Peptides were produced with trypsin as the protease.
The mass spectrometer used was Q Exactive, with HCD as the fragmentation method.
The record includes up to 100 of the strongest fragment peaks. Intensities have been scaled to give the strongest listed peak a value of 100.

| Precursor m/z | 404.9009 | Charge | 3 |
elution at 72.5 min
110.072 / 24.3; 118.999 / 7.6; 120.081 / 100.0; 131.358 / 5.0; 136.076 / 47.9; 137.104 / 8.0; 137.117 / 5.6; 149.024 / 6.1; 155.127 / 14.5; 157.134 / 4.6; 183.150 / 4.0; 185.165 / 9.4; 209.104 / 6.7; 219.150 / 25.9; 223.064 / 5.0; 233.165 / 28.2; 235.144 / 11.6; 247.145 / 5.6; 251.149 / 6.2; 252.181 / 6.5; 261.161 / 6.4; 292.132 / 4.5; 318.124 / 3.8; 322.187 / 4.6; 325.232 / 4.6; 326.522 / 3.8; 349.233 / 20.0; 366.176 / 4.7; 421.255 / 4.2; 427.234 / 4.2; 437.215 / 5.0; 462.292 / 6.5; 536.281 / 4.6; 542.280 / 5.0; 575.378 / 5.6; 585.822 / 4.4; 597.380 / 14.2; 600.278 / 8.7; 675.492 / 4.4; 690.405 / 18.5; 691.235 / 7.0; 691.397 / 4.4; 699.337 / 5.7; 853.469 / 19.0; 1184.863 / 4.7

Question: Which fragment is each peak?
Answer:
imm F: 120.081
imm Y: 136.076
a2: 233.165
FV-CO internal: 219.150
imm H: 110.072
y7: 853.469
y6: 690.405
y1: 155.127
HA internal: 209.104
y4: 462.292
b2: 261.161
LH internal: 251.149
FV internal: 247.145
y5: 575.378
y1-H2O: 137.117
DLHA internal: 437.215
DLH internal: 366.176
LHA internal: 322.187
y3: 325.232
y7(2+): 427.234
LHAV internal: 421.255

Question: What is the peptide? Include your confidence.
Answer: LFVYDLHAVK[Label:13C(6)15N(2)], probability 99%

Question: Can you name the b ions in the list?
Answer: b2.

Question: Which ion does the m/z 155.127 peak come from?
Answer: m/z 155.127 corresponds to y1, i.e. the last residue (K), charge 1+.